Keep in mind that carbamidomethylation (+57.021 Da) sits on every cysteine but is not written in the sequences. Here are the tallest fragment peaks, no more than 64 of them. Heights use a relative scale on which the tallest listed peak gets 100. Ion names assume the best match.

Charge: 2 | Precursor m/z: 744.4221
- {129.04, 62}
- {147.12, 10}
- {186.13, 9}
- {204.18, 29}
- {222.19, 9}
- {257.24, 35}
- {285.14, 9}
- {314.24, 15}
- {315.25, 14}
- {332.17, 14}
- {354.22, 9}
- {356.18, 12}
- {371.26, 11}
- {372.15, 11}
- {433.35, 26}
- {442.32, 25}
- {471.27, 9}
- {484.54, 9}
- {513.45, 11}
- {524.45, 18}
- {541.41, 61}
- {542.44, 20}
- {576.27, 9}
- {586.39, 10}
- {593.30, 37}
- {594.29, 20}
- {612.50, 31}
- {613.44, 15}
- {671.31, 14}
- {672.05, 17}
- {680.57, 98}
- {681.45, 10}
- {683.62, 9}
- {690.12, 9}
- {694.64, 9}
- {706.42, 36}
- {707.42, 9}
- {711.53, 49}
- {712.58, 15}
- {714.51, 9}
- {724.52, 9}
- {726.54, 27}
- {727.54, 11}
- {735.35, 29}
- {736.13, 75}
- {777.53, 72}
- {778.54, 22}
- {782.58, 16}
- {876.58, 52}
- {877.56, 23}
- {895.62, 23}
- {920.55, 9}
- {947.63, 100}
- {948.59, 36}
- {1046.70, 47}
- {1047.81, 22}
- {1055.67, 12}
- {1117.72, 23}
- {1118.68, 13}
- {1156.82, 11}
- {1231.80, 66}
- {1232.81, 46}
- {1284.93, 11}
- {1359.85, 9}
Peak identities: 147.12 -> y1 | 204.18 -> y2 | 332.17 -> y3 | 433.35 -> y4 | 593.30 -> y5 | 706.42 -> y6 | 777.53 -> y7 | 876.58 -> y8 | 947.63 -> y9 | 1046.70 -> y10 | 1117.72 -> y11 | 1231.80 -> y12 | 1359.85 -> y13 | 680.57 -> y13^2 | 257.24 -> b2 | 371.26 -> b3 | 442.32 -> b4 | 541.41 -> b5 | 612.50 -> b6 | 711.53 -> b7 | 782.58 -> b8 | 895.62 -> b9 | 1055.67 -> b10 | 1156.82 -> b11 | 1284.93 -> b12 | 186.13 -> y2-18 | 314.24 -> y3-18 | 576.27 -> y5-17 | 354.22 -> b3-17 | 524.45 -> b5-17 | 513.45 -> a5 | 735.35 -> parent-18^2 | 542.44 -> b5 13C | 613.44 -> b6 13C | 707.42 -> y6 13C | 712.58 -> b7 13C | 778.54 -> y7 13C | 877.56 -> y8 13C | 948.59 -> y9 13C | 1047.81 -> y10 13C | 1118.68 -> y11 13C | 1232.81 -> y12 13C
Suggested sequence: KKNAVAVALCTQGK
Assignment confidence: high, 99%
Modified residues: only the fixed ones
Theoretical neutral mass: 1486.8290 Da
Precursor error: +0.4 ppm
Matched intensity: 77%
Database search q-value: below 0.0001
Neutral mass: 1486.830 Da

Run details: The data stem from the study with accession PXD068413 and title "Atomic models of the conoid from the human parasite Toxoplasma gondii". The sample under study is from Toxoplasma gondii. The proteins were cleaved with trypsin. The mass spectrometer was Orbitrap Eclipse. Fragment m/z values are accurate only to about 0.5.